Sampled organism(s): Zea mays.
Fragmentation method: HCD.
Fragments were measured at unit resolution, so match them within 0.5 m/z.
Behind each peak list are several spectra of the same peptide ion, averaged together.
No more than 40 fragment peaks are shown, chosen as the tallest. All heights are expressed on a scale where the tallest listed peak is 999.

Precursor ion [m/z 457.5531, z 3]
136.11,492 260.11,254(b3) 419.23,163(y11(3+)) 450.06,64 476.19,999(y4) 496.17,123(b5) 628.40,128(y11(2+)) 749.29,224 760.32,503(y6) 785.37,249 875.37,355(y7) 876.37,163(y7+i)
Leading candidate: DGSVHDHFTISR
Confidence: strong
Other candidates: -
Mods: none
Formula: C58H87N19O20
Calculated monoisotopic mass: 1369.6375 Da
Matched intensity: 72%
Backbone bonds with an ion: 5 of 11
Order not fixed by the main ion series: G2-S3, V4-H5, H7-F8, T9-R12